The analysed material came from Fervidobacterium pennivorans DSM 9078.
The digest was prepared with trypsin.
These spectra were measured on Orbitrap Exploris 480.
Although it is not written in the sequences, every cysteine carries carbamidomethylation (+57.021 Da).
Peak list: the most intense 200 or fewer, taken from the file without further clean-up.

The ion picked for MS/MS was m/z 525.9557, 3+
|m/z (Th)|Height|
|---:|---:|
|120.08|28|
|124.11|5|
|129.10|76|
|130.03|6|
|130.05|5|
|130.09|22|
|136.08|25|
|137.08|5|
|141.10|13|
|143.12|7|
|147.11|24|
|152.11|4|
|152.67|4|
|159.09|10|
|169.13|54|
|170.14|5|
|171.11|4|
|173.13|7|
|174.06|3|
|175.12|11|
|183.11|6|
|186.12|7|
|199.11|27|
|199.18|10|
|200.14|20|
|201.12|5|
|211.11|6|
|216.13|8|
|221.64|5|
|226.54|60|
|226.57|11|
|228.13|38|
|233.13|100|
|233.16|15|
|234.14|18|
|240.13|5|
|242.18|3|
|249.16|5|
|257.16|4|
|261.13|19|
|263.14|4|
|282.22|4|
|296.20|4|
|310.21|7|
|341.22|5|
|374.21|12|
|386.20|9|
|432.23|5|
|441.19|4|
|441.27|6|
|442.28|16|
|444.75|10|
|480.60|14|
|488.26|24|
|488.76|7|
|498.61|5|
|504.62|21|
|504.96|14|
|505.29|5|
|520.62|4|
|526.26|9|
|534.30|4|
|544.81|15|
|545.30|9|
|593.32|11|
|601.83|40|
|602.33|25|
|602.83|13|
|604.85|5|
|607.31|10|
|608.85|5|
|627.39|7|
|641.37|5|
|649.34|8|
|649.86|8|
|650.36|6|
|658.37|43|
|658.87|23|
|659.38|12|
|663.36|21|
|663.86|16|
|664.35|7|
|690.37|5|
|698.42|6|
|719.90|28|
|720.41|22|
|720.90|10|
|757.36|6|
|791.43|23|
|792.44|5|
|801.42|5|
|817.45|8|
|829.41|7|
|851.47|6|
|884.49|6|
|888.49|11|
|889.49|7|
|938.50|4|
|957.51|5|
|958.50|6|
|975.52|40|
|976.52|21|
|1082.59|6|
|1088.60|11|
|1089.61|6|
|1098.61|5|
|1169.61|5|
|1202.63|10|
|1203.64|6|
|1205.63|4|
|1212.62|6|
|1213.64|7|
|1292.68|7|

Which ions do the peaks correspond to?
| m/z | ion |
|---|---|
| 147.11 | y1 |
| 234.14 | y2 |
| 817.45 | y7 |
| 888.49 | y8 |
| 444.75 | y8^2+ |
| 975.52 | y9 |
| 1088.60 | y10 |
| 544.81 | y10^2+ |
| 1202.63 | y11 |
| 601.83 | y11^2+ |
| 658.37 | y12^2+ |
| 261.13 | b2 |
| 374.21 | b3 |
| 488.26 | b4 |
| 129.10 | y1-H2O |
| 130.09 | y1-NH3 |
| 216.13 | y2-H2O |
| 957.51 | y9-H2O |
| 958.50 | y9-NH3 |
| 593.32 | y11-NH3^2+ |
| 649.86 | y12-NH3^2+ |
| 310.21 | b3-CH4SO |
| 663.36 | b12-NH3^2+ |
| 233.13 | a2 |
| 504.62 | prec-CH4SO^3+ |
| 341.22 | int IIN |
| 386.20 | int NLSA |
| 504.96 | prec-CH4SO^3+ 13C |
| 505.29 | prec-CH4SO^3+ 13C2 |
| 602.33 | y11^2+ 13C |
| 602.83 | y11^2+ 13C2 |
| 650.36 | y12-NH3^2+ 13C |
| 658.87 | y12^2+ 13C |
| 659.38 | y12^2+ 13C2 |
| 663.86 | b12-NH3^2+ 13C |
| 889.49 | y8 13C |
| 976.52 | y9 13C |
| 1089.61 | y10 13C |
| 1203.64 | y11 13C |

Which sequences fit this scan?
M[Oxidation]IINLSAIRENASK
Est. probability: 99%
Also possible: none found

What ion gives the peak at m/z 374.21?
The annotation at m/z 374.21 is b3, which stands for the first 3 residues (MII), charge 1+.